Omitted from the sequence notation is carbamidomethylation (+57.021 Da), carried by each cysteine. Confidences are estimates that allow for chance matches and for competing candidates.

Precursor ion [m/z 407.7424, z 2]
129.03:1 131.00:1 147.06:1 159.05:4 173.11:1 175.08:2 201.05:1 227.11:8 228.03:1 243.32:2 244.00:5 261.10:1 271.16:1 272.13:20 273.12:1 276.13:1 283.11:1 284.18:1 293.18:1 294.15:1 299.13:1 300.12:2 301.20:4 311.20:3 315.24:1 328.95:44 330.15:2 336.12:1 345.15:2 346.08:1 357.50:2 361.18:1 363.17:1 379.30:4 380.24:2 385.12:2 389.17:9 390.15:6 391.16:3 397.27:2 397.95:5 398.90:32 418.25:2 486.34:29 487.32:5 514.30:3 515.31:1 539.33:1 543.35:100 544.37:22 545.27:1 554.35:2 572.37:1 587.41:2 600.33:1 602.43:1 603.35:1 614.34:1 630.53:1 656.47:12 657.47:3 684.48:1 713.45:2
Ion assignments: y5+ = 543.35 | y6++ or b4+ = 328.95 | precursor-H2O++ = 398.90 | y4+ = 486.34 | y5+ isotope = 544.37 | b3+ = 272.13 | y6+ = 656.47 | y3+ = 389.17 | y4+ isotope = 487.32 | b2+ = 159.05 | a4+ = 301.20 | y6+ isotope = 657.47 | b4-H2O+ = 311.20 | y7+ = 713.45 | y1+ = 175.08
Candidate: TGIGPLTR [0.99]
Modifications: none
Elemental formula: C35H63N11O11
Calculated monoisotopic mass: 813.4709 Da
Error: -0.7 ppm
From protein: 3-oxoacyl-[acyl-carrier-protein] synthase 2 (HNR31_001691, A0A7V9Z6P8)
Measured neutral mass: 813.470 Da
Residues the ladder does not order: L6-T7

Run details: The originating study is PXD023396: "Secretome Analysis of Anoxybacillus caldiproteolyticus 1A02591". The specimen is from Thermaerobacillus caldiproteolyticus. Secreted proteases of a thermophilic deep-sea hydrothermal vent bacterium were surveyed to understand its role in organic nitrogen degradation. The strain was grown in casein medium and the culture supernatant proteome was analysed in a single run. Proteins were proteolysed with trypsin. MS2 spectra: CID, acquired on LTQ Orbitrap Elite. MS2 resolution: low (0.5 m/z tolerance).